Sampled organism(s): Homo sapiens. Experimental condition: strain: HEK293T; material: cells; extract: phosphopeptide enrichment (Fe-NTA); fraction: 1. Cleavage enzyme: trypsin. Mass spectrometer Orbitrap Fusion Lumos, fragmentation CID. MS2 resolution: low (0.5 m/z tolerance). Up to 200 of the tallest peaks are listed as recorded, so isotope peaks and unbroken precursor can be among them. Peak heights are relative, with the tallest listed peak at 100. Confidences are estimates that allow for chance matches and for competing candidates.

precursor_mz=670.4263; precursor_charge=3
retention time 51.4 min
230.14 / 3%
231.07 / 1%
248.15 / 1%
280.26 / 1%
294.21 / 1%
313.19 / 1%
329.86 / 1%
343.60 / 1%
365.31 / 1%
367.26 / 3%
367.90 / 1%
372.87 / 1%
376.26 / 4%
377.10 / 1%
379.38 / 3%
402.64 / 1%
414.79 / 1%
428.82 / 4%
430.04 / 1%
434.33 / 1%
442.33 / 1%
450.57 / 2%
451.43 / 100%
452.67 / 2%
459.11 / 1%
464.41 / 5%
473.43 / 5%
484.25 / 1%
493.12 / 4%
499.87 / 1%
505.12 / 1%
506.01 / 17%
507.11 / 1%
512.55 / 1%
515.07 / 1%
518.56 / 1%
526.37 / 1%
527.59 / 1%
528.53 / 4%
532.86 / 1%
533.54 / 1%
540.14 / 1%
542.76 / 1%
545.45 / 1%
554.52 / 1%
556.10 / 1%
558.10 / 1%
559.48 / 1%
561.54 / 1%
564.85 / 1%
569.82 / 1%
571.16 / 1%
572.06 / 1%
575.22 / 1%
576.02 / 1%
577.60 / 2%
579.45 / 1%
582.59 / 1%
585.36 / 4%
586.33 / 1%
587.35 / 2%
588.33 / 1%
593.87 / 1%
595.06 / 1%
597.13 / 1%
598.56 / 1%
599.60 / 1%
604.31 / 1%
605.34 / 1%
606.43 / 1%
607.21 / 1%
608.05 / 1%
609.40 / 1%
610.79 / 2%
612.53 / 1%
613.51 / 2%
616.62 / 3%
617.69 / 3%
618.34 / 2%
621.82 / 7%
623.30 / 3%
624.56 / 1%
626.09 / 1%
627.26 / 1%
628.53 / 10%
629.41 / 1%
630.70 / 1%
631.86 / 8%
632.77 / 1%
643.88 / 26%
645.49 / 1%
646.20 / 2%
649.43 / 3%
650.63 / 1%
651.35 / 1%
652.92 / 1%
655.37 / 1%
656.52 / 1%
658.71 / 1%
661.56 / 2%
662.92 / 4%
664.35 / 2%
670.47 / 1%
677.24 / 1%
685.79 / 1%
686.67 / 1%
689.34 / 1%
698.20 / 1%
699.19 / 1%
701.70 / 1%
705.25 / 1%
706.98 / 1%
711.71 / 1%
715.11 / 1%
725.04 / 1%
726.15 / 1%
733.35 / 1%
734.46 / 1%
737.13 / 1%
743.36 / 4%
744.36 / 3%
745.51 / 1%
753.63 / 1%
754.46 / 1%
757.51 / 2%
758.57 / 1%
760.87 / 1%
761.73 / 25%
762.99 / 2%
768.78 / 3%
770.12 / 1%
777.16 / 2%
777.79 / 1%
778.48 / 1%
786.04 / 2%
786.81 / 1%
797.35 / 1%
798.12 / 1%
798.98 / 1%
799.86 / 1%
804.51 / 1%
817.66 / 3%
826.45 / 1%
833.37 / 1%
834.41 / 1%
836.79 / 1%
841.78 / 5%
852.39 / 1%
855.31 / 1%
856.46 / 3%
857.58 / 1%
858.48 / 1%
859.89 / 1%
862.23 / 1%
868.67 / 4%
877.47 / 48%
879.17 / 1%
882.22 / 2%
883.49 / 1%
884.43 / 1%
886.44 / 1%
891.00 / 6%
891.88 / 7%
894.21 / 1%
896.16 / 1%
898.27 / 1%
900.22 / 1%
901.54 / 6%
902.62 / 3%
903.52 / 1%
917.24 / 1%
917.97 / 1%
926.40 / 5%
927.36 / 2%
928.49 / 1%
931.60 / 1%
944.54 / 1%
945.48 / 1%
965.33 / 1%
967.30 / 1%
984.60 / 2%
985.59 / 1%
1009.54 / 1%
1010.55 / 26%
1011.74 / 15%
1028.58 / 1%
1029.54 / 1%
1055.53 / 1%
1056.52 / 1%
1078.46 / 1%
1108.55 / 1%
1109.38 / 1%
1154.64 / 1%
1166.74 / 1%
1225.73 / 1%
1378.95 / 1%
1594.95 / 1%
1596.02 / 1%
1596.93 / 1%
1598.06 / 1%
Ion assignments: y1 +K(+229.16) (376.26), y2^2 +K(+229.16) (367.26), y4 +PA (901.54), y4^2 (451.43), y6^2 +AT(+79.97) (577.60), b1 +(+229.16)-K(+229.16) (587.35), b4 +VAV (856.46), b4^2 (428.82), b5^2 +A (464.41), b9^2 (817.66), y5-H3PO4^2 (493.12), y6-H3PO4^2 (528.53), b6-H3PO4 (1010.55), b6-H3PO4^2 (506.01), b9-H3PO4^2 (768.78), y1 iso1 (377.10), b4 iso1 (857.58), y4 iso1 (902.62), b6-H3PO4 iso1 (1011.74)
Best match: (+229.16)-K(+229.16)VAVAT(+79.97)PAK(+229.16)K(+229.16) [confident]
Chemical formula: C78[13C]16H166N17[15N]4O23P | Backbone bonds with an ion: 6 of 9 | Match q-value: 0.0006 | Protein: Nucleolin (NCL, P19338) | Species: Homo sapiens | Order taken from the database: V2-V4, P7-A8